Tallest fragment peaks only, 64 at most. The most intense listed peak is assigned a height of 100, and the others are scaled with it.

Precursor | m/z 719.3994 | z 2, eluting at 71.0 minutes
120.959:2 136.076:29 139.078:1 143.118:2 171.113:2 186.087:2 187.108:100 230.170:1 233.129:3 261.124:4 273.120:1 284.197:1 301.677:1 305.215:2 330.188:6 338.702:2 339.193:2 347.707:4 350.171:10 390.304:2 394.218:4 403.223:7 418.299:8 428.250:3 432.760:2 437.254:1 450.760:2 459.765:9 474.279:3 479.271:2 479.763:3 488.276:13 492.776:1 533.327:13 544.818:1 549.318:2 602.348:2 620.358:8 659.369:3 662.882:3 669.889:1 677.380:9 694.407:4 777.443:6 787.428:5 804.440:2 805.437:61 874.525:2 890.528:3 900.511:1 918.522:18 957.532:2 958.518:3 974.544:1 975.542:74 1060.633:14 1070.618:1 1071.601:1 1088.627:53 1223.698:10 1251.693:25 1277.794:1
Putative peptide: [TMTpro]-LDSGQLGLYPA, probability 0.99
PTMs: a TMTpro tag on the N-terminus | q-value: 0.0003 | From protein: Protein kinase C and casein kinase substrate in neurons protein 1 (Pacsin1, Q61644) | Position in protein: 425-435
Fragment assignments:
120.959 2 ?
136.076 29 Imm-Y
139.078 1 ?
143.118 2 LG-CO internal
171.113 2 LG internal
186.087 2 GQ internal
187.108 100 y2
230.170 1 ?
233.129 3 YP-CO internal
261.124 4 YP internal
273.120 1 SGQ internal
284.197 1 LGL internal
301.677 1 ?
305.215 2 tag ion
330.188 6 ?
338.702 2 ?
339.193 2 ?
347.707 4 ?
350.171 10 y3
390.304 2 a1
394.218 4 ?
403.223 7 ?
418.299 8 b1
428.250 3 ?
432.760 2 ?
437.254 1 ?
450.760 2 ?
459.765 9 ?
474.279 3 ?
479.271 2 ?
479.763 3 ?
488.276 13 ?
492.776 1 ?
533.327 13 b2
544.818 1 ?
549.318 2 ?
602.348 2 b3-H2O
620.358 8 b3
659.369 3 b4-H2O
662.882 3 ?
669.889 1 ?
677.380 9 b4
694.407 4 ?
777.443 6 a5
787.428 5 b5-H2O
804.440 2 ?
805.437 61 b5
874.525 2 ?
890.528 3 a6
900.511 1 b6-H2O
918.522 18 b6
957.532 2 b7-H2O
958.518 3 b7-NH3
974.544 1 ?
975.542 74 b7
1060.633 14 a8
1070.618 1 b8-H2O
1071.601 1 b8-NH3
1088.627 53 b8
1223.698 10 a9
1251.693 25 b9
1277.794 1 ?

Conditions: This sample is of Mus musculus origin. Recorded for this sample: extract: streptavidin-enriched biotinylated proteins; fraction: fraction 5. The peptides result from digestion with trypsin. The experiment used HCD for fragmentation.